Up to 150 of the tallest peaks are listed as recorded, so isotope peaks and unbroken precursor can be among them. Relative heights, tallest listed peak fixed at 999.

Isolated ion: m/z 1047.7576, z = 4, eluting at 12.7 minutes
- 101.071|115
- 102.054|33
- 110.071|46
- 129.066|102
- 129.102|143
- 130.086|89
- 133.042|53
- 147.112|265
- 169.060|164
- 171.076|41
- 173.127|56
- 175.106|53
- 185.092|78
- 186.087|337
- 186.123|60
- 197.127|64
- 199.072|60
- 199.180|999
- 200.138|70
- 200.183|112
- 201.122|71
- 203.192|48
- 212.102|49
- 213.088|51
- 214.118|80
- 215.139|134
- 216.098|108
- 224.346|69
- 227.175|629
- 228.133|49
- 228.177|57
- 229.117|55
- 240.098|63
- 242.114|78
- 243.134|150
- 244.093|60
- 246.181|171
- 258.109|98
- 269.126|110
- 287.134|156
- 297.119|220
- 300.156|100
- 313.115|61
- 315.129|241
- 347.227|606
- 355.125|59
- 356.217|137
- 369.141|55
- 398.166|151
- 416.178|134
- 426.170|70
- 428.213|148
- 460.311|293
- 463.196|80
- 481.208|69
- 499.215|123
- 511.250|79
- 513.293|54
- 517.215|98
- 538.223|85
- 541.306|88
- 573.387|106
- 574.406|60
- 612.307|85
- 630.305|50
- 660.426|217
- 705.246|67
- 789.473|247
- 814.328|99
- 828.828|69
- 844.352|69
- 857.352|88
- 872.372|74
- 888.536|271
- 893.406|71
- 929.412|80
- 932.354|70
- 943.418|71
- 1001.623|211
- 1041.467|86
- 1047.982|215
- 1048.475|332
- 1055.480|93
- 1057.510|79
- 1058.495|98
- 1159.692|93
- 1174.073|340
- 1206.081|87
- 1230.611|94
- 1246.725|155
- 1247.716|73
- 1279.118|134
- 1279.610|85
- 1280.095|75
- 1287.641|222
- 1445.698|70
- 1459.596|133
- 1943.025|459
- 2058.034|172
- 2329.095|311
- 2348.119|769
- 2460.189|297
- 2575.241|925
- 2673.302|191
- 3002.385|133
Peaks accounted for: immonium Q 101.071, immonium E 102.054, immonium H 110.071, y1-H2O 129.102, y1-NH3 130.086, immonium C(cam) 133.042, y1 147.112, internal SL-CO 173.127, internal GQ 186.087, internal GK 186.123, internal IT-H2O 197.127, a2 199.180, internal NI-CO 200.138, a2 iso1 200.183, internal SL 201.122, internal NV 214.118, internal IT 215.139, internal TN 216.098, b2 227.175, internal NI 228.133, b2 iso1 228.177, internal VE 229.117, internal QE-H2O 240.098, internal LE 243.134, internal QD 244.093, y2 246.181, internal QE 258.109, internal GQT-H2O 269.126, internal GQT 287.134, internal EGQ-H2O 297.119, internal LEG 300.156, internal EGQ 315.129, y3 347.227, b3 356.217, internal EGQT 416.178, internal LEGQ 428.213, y4 460.311, b5 541.306, y5 573.387, y6 660.426, y7 789.473, y8 888.536, y9 1001.623, b10 1057.510, y11 1159.692, y21++ 1174.073, y22++ 1230.611, y12 1246.725, y23-NH3++ 1279.118, y23-NH3++ iso1 1279.610, y23++ 1287.641, y18 1943.025, y19 2058.034, y21-H2O 2329.095, y22 2460.189, y24 2673.302
Interpretation: ILEGQTTGQEQDTNVNIC[Carbamidomethyl]EDGKDHMQSSALVESLITVK
Est. probability: 0.99
Mods: carbamidomethylation on C18
Formula: C173H287N49O67S2
Calculated monoisotopic mass: 4186.9998 Da
Cleavages seen: 21 of 37

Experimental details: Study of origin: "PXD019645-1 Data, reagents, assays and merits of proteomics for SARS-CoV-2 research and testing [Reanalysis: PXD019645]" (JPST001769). Enzyme used for proteolysis: trypsin. Spectra from Orbitrap Fusion Lumos.